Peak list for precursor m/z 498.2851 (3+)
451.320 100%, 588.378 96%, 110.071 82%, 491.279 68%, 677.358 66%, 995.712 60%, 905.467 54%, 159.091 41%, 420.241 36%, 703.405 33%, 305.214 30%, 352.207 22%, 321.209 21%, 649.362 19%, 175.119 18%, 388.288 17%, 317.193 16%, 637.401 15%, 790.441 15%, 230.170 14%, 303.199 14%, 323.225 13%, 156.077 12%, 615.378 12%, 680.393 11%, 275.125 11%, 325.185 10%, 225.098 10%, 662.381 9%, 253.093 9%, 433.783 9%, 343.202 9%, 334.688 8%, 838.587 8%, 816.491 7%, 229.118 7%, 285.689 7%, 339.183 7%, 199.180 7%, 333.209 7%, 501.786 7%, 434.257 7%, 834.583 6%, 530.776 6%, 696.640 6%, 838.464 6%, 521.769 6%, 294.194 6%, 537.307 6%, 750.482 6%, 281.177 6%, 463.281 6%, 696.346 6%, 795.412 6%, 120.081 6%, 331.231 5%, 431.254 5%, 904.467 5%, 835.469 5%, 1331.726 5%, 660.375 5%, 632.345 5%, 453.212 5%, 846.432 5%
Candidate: [+304.2071]-DAWLN[+0.9840]HK[+304.2071] - 99%
Calculated mass: 1491.8331 Da
Explained intensity: 63%
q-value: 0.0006
From protein: Histone-lysine N-methyltransferase Smyd1 (Smyd1, P97443)
Protein positions: 81-87
Protein's organism: Mus musculus
Order taken from the database: none
Peak assignments:
451.320 100% y_1, 588.378 96% y_2, 110.071 82% immonium H, 491.279 68% b_2, 677.358 66% b_3, 995.712 60% n/a, 905.467 54% b_5, 159.091 41% immonium W, 420.241 36% b_1, 703.405 33% y_3, 305.214 30% whole tag, 352.207 22% y_3++, 321.209 21% n/a, 649.362 19% a_3, 175.119 18% n/a, 388.288 17% n/a, 317.193 16% n/a, 637.401 15% n/a, 790.441 15% b_4, 230.170 14% n/a, 303.199 14% n/a, 323.225 13% n/a, 156.077 12% n/a, 615.378 12% n/a, 680.393 11% n/a, 275.125 11% n/a, 325.185 10% n/a, 225.098 10% N[+0.9840]H-CO internal, 662.381 9% n/a, 253.093 9% N[+0.9840]H internal, 433.783 9% n/a, 343.202 9% n/a, 334.688 8% n/a, 838.587 8% n/a, 816.491 7% y_4, 229.118 7% LN[+0.9840] internal, 285.689 7% n/a, 339.183 7% n/a, 199.180 7% n/a, 333.209 7% n/a, 501.786 7% y_5++, 434.257 7% n/a, 834.583 6% n/a, 530.776 6% n/a, 696.640 6% n/a, 838.464 6% n/a, 521.769 6% b_6++, 294.194 6% n/a, 537.307 6% y_6++, 750.482 6% n/a, 281.177 6% n/a, 463.281 6% a_2, 696.346 6% n/a, 795.412 6% n/a, 120.081 6% n/a, 331.231 5% n/a, 431.254 5% n/a, 904.467 5% n/a, 835.469 5% n/a, 1331.726 5% n/a, 660.375 5% n/a, 632.345 5% n/a, 453.212 5% n/a, 846.432 5% n/a

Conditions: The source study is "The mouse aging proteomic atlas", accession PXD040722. Sample source (organism): Mus musculus. Experimental condition: strain: C57BL/6J; genotype: wild type; mixed in run: ages 6, 15, 24 and 30 months. The protease here was trypsin. These spectra were measured on Orbitrap Fusion Lumos.